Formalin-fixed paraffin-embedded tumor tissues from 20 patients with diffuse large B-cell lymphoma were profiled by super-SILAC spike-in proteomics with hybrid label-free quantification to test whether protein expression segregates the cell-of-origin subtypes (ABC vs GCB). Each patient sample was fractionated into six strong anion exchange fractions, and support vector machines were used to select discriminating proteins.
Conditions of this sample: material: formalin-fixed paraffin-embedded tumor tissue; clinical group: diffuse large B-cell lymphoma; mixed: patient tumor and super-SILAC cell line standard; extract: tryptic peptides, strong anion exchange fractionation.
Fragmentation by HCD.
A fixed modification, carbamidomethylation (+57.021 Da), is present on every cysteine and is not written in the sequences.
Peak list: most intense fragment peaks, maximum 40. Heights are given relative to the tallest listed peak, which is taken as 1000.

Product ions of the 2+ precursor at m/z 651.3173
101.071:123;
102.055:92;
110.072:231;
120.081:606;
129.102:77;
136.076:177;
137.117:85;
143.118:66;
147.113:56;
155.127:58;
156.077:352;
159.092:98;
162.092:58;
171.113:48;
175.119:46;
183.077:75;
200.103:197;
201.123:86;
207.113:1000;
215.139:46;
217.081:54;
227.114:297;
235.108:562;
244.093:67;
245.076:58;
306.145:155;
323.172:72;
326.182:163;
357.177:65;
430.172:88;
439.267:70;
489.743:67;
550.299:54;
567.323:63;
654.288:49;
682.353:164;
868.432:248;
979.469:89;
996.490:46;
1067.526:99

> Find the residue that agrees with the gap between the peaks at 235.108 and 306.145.
They sit 71.037 apart, and that matches alanine (A) (residue mass 71.037).

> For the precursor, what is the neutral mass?
Neutral mass: 1300.620 Da; formula: (m/z − 1.00728) × 2.

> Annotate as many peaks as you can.
156.08 -> y1 +H; 227.11 -> y2 +A; 326.18 -> y3 +V; 439.27 -> y4 +L; 567.32 -> y5 +Q; 682.35 -> y6 +D; 868.43 -> y7 +W; 996.49 -> y8 +Q; 1067.53 -> y9 +A; 235.11 -> b2 +SF; 306.15 -> b3 +A; 550.30 -> y5-NH3; 979.47 -> y8-NH3; 489.74 -> y8-H2O²⁺; 207.11 -> a2; 143.12 -> internal-VA-CO; 171.11 -> internal-VA; 200.10 -> internal-AQ; 244.09 -> internal-DQ; 357.18 -> internal-DQL; 430.17 -> internal-QWD; 101.07 -> imm Q; 110.07 -> imm H; 120.08 -> imm F; 159.09 -> imm W

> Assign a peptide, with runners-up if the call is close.
SFAQWDQLVAH
Probability correct: 0.99

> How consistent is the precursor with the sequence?
The calculated m/z is 651.3173, so the error is 0.0 ppm.